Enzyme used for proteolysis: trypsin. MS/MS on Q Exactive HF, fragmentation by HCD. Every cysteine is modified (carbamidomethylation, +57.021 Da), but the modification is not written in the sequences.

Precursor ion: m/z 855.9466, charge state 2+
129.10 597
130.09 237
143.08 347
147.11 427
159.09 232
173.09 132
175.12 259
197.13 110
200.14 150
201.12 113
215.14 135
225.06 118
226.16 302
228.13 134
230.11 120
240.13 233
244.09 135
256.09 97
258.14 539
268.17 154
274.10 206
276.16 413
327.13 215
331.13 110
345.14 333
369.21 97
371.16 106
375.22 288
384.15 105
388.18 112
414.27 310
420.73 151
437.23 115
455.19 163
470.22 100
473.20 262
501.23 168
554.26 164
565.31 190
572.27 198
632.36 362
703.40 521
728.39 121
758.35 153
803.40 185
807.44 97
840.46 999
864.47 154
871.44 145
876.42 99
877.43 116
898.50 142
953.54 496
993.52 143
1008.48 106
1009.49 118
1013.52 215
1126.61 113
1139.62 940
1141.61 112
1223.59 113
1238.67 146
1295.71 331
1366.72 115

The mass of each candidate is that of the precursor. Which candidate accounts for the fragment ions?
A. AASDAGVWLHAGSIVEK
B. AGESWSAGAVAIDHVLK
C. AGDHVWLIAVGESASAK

A, that is, AASDAGVWLHAGSIVEK. Looking at matched b and y ions, we get 20 for A, 3 for B and 2 for C.

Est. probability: 99%
Assigned peaks: 147.11 y1 | 276.16 y2 | 375.22 y3 | 632.36 y6 | 703.40 y7 | 840.46 y8 | 420.73 y8^2 | 953.54 y9 | 1139.62 y10 | 1238.67 y11 | 1295.71 y12 | 143.08 b2 | 230.11 b3 | 345.14 b4 | 473.20 b6 | 572.27 b7 | 758.35 b8 | 871.44 b9 | 1008.48 b10 | 1223.59 b13 | 129.10 y1-18 | 130.09 y1-17 | 258.14 y2-18 | 327.13 b4-18 | 455.19 b6-18 | 554.26 b7-18 | 201.12 internal SI | 228.13 internal AGV | 244.09 internal DAG | 256.09 internal ASD-18 | 274.10 internal ASD | 331.13 internal SDAG | 437.23 internal WLH | 159.09 imm. W | 1009.49 b10+i